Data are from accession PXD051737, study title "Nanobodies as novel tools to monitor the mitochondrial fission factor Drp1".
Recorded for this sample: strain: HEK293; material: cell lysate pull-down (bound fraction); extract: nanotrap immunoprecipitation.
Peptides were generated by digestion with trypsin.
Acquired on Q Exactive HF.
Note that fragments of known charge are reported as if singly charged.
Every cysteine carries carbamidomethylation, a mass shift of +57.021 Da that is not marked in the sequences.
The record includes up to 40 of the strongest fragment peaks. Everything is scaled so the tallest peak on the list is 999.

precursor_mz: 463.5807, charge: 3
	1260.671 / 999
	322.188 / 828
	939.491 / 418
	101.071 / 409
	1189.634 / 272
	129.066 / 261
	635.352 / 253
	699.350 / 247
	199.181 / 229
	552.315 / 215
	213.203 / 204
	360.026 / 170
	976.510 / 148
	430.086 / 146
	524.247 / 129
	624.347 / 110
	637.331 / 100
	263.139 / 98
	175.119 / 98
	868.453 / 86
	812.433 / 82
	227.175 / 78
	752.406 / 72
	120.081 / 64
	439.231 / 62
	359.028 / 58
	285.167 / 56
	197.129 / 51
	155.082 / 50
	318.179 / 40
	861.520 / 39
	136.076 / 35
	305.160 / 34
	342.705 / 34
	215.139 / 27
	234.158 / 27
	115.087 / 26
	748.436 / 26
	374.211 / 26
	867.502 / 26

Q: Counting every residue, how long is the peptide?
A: The peptide is 13 residues long.

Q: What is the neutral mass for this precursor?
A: 1387.720 Da, the result of (m/z minus 1.00728) times 3.

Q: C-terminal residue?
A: R (arginine).

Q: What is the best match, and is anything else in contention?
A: GAAGRPLELSDFR (99%)

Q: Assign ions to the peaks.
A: 101.07 -> a2 | 120.08 -> immonium F | 129.07 -> b2 | 175.12 -> y1 | 285.17 -> internal AGR | 305.16 -> y2-NH3 | 322.19 -> y2 | 524.25 -> y4 | 637.33 -> y5 | 752.41 -> b8 | 976.51 -> y8 | 1189.63 -> y10 | 1260.67 -> y11

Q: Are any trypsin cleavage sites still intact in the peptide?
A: None were missed.

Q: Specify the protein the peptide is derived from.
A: Lamina-associated polypeptide 2, isoforms beta/gamma (TMPO, P42167), residues 369 to 381.